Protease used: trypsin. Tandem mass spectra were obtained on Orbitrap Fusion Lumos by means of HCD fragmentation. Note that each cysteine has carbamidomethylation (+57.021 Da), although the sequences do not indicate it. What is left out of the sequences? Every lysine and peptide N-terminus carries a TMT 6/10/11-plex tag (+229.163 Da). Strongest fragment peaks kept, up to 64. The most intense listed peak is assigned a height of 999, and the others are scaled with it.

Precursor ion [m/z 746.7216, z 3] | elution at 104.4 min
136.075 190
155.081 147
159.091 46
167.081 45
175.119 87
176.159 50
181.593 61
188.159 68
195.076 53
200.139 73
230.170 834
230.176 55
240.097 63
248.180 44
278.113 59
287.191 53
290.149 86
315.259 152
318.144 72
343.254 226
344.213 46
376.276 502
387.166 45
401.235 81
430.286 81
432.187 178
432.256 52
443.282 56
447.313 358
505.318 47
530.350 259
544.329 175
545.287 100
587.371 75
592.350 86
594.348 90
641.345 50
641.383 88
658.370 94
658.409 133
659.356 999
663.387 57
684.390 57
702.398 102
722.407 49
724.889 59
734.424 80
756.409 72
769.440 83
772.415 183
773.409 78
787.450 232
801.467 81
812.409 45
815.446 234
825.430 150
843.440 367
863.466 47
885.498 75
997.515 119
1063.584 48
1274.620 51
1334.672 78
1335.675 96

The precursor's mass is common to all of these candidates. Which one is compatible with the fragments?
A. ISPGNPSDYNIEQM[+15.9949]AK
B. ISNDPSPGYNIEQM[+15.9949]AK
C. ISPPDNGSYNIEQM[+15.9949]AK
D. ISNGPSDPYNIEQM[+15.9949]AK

B
The b and y ion matches total 8 for A, 12 for B, 8 for C and 9 for D.

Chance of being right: 99%
Identified fragments: 136.075 Imm-Y, 155.081 internal-PG, 230.170 tag ion, 278.113 internal-YN, 315.259 a1, 318.144 internal-PGY, 343.254 b1, 376.276 y1, 430.286 b2, 432.187 internal-PGYN, 447.313 y2, 530.350 y3-CH4SO, 544.329 b3, 594.348 y3, 641.345 b4-H2O, 658.409 y4-CH4SO, 659.356 b4, 722.407 y4, 756.409 b5, 787.450 y5-CH4SO, 815.446 a6, 825.430 b6-H2O, 843.440 b6, 997.515 b8, 1274.620 b10